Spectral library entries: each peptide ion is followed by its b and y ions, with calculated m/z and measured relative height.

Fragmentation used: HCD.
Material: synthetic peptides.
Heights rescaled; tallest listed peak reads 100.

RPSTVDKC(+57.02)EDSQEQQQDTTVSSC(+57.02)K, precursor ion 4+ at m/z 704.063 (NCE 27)
147.113 [4.0] "y1"
254.161 [9.0] "b2"
307.143 [16.0] "y2"
341.193 [2.0] "b3"
392.719 [2.0] "b7^2+"
394.175 [24.0] "y3"
442.241 [5.0] "b4"
472.735 [3.0] "b8^2+"
481.208 [90.0] "y4"
511.560 [18.0] "b13^3+"
513.232 [8.0] "y9^2+"
537.256 [17.0] "b9^2+"
541.309 [15.0] "b5"
554.246 [12.0] "b14^3+"
577.261 [9.0] "y10^2+"
580.276 [48.0] "y5"
594.769 [36.0] "b10^2+"
596.932 [16.0] "b15^3+"
638.285 [23.0] "b11^2+"
639.618 [22.0] "b16^3+"
656.336 [16.0] "b6"
677.961 [13.0] "b17^3+"
681.324 [52.0] "y6"
702.315 [64.0] "b12^2+"
705.812 [3.0] "y12^2+"
711.643 [17.0] "b18^3+"
745.326 [5.0] "b19^3+"
758.315 [24.0] "y19^3+"
766.836 [100.0] "b13^2+"
782.371 [49.0] "y7"
784.431 [5.0] "b7"
807.359 [3.0] "b21^3+"
813.357 [6.0] "y14^2+"
830.865 [82.0] "b14^2+"
886.382 [17.0] "y23^3+"
894.894 [39.0] "b15^2+"
897.398 [84.0] "y8"
958.924 [14.0] "b16^2+"
1016.437 [18.0] "b17^2+"
1025.457 [38.0] "y9"
1066.961 [4.0] "b18^2+"
1117.485 [2.0] "b19^2+"
1153.515 [16.0] "y10"
1188.531 [3.0] "b10"

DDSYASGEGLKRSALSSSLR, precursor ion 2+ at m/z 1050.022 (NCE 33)
175.119 [27.0] "y1"
231.061 [3.0] "b2"
288.203 [2.0] "y2"
318.093 [5.0] "b3"
375.235 [1.0] "y3"
462.267 [2.0] "y4"
481.157 [2.0] "b4"
549.299 [3.0] "y5"
552.194 [2.0] "b5"
552.828 [2.0] "y10^2+"
637.881 [30.0] "y12^2+"
662.383 [3.0] "y6"
702.402 [2.0] "y13^2+"
730.913 [4.0] "y14^2+"
733.420 [3.0] "y7"
774.429 [3.0] "y15^2+"
809.947 [3.0] "y16^2+"
820.452 [8.0] "y8"
891.479 [4.0] "y17^2+"
934.995 [100.0] "y18^2+"
976.553 [2.0] "y9"
992.508 [75.0] "y19^2+"

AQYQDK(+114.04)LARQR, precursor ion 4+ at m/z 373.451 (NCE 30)
175.119 [13.0] "y1"
200.103 [30.0] "b2"
230.143 [1.0] "y3^2+"
265.662 [20.0] "y4^2+"
303.178 [5.0] "y2"
322.204 [48.0] "y5^2+"
363.166 [4.0] "b3"
431.234 [5.0] "y9^3+"
443.272 [44.0] "y6^2+"
459.279 [1.0] "y3"
500.786 [100.0] "y7^2+"
530.316 [2.0] "y4"
564.815 [84.0] "y8^2+"
594.810 [1.0] "b9^2+"
643.400 [1.0] "y5"
646.347 [9.0] "y9^2+"

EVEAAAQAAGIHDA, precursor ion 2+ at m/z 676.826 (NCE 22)
229.118 [26.3] "b2"
342.141 [43.8] "y3"
358.161 [24.6] "b3"
429.198 [22.8] "b4"
455.225 [7.0] "y4"
498.249 [7.0] "y11^2+"
500.235 [36.8] "b5"
512.246 [73.7] "y5"
562.770 [29.8] "y12^2+"
571.272 [29.8] "b6"
574.788 [3.5] "b12^2+"
583.283 [50.9] "y6"
612.304 [1.8] "y13^2+"
632.302 [8.8] "b13^2+"
654.321 [71.9] "y7"
699.331 [15.8] "b7"
770.368 [21.1] "b8"
782.379 [54.4] "y8"
841.405 [21.1] "b9"
853.416 [100.0] "y9"
898.427 [3.5] "b10"
924.453 [56.2] "y10"
995.490 [36.8] "y11"
1011.511 [10.5] "b11"
1124.533 [33.3] "y12"

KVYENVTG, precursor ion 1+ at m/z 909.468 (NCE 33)
177.087 [8.9] "y2"
228.171 [12.7] "b2"
391.234 [35.4] "b3"
520.277 [55.7] "b4"
634.320 [31.6] "b5"
682.304 [5.1] "y6"
733.388 [100.0] "b6"
834.436 [20.3] "b7"

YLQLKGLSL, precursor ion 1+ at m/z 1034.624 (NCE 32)
277.155 [25.0] "b2"
405.213 [100.0] "b3"
517.334 [41.0] "y5"
518.297 [17.0] "b4"
630.419 [16.0] "y6"
646.392 [4.0] "b5"
703.414 [33.0] "b6"
816.498 [20.0] "b7"
903.530 [7.0] "b8"

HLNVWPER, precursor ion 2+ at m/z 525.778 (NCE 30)
175.119 [14.0] "y1"
251.150 [64.0] "b2"
365.193 [7.0] "b3"
401.214 [15.0] "y3"
464.262 [9.0] "b4"
587.294 [19.0] "y4"
650.341 [5.0] "b5"
686.362 [15.0] "y5"
800.405 [100.0] "y6"
876.436 [2.0] "b7"
913.489 [44.0] "y7"

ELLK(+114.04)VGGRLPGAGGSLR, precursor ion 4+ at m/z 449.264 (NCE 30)
175.119 [5.0] "y1"
188.121 [1.0] "y3^2+"
216.632 [1.0] "y4^2+"
243.134 [4.0] "b2"
288.203 [3.0] "y2"
357.698 [2.0] "y8^2+"
375.235 [5.0] "y3"
432.257 [7.0] "y4"
480.279 [3.0] "y14^3+"
489.278 [16.0] "y5"
517.974 [2.0] "y15^3+"
520.802 [10.0] "y11^2+"
549.312 [100.0] "y12^2+"
560.315 [2.0] "y6"
598.847 [43.0] "y13^2+"
617.337 [4.0] "y7"
714.389 [6.0] "y8"
719.916 [3.0] "y14^2+"
827.473 [1.0] "y9"

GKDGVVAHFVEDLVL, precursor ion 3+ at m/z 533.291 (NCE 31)
132.102 [50.0] "y1"
186.124 [8.0] "b2"
231.170 [10.0] "y2"
301.151 [5.0] "b3"
382.706 [2.0] "b8^2+"
456.240 [5.0] "b9^2+"
457.241 [6.0] "b5"
505.775 [7.0] "b10^2+"
556.309 [6.0] "b6"
570.296 [8.0] "b11^2+"
627.346 [3.0] "b7"
627.809 [100.0] "b12^2+"
684.351 [42.0] "b13^2+"
733.886 [6.0] "b14^2+"
764.405 [3.0] "b8"
911.473 [4.0] "b9"
1010.542 [3.0] "b10"
1139.584 [1.0] "b11"
1254.611 [7.0] "b12"
1367.695 [3.0] "b13"